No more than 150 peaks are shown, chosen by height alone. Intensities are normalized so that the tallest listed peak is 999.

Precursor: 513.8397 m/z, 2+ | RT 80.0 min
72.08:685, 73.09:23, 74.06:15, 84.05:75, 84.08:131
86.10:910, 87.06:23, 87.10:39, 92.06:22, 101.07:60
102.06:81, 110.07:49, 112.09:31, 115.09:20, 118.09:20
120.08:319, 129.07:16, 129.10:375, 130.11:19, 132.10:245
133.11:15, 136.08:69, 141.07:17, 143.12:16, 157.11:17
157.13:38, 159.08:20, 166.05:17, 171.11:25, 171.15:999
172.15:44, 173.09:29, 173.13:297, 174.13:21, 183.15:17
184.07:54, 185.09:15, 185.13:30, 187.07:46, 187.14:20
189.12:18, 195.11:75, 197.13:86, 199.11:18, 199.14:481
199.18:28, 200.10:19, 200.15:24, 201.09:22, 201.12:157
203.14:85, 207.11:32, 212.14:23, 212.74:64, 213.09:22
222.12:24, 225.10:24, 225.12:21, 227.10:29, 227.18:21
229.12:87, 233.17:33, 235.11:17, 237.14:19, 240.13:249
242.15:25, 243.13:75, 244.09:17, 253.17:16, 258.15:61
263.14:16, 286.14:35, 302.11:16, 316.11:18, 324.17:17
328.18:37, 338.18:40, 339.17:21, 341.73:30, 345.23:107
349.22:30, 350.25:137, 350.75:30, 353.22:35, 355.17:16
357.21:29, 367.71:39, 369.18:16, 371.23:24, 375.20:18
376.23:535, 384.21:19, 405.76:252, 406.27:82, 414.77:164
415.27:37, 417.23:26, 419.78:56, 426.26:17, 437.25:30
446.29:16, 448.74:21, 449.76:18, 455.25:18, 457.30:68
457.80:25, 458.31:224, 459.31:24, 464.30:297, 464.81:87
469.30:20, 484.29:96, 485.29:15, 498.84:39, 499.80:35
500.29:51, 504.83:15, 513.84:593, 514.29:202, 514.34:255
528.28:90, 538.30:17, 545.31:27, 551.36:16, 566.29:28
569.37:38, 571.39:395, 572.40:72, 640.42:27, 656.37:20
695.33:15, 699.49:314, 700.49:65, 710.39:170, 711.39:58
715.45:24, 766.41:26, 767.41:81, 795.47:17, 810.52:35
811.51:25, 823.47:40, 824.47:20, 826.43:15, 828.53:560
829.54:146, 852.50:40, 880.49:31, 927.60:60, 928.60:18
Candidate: VVEKLIRGL
Confidence: high
PTMs: none; Elemental formula: C47H87N13O12; Bonds covered: 8 of 8; From protein: Unconventional myosin-X (MYO10, Q9HD67); Measured neutral mass: 1025.665 Da; Order taken from the database: none
Marked peaks:
* 72.08 = imm. V
* 73.09 = imm. V iso1
* 84.05 = imm. E-H2O
* 84.08 = imm. K-NH3
* 86.10 = imm. L/I
* 87.10 = imm. L/I iso1
* 102.06 = imm. E
* 112.09 = imm. R-NH3
* 132.10 = y1
* 133.11 = y1 iso1
* 171.11 = y2-H2O
* 171.15 = a2
* 172.15 = a2 iso1
* 189.12 = y2
* 199.14 = b2
* 199.18 = int LI-CO
* 200.15 = b2 iso1
* 201.12 = int VE-CO
* 227.18 = int LI
* 229.12 = int VE
* 240.13 = int EK-H2O
* 258.15 = int EK
* 328.18 = b3
* 345.23 = y3
* 350.25 = y6²⁺
* 350.75 = y6²⁺ iso1
* 353.22 = int EKL-H2O
* 357.21 = int VEK
* 371.23 = int EKL
* 405.76 = y7-H2O²⁺
* 406.27 = y7-H2O²⁺ iso1
* 414.77 = y7²⁺
* 415.27 = y7²⁺ iso1
* 419.78 = b7²⁺
* 458.31 = y4
* 459.31 = y4 iso1
* 464.30 = y8²⁺
* 464.81 = y8²⁺ iso1
* 504.83 = prec-H2O²⁺
* 513.84 = prec²⁺
* 514.34 = prec²⁺ iso1
* 551.36 = b5-H2O
* 569.37 = b5
* 571.39 = y5
* 572.40 = y5 iso1
* 699.49 = y6
* 700.49 = y6 iso1
* 810.52 = y7-H2O
* 811.51 = y7-NH3
* 828.53 = y7
* 829.54 = y7 iso1
* 927.60 = y8
* 928.60 = y8 iso1

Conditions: This one is from Homo sapiens. Recorded for this sample: strain: HAP1; material: cultured cells; extract: HLA class I immunopeptides (W6/32 immunoprecipitation). The samples were not digested with a protease. Setup: Q Exactive HF, HCD.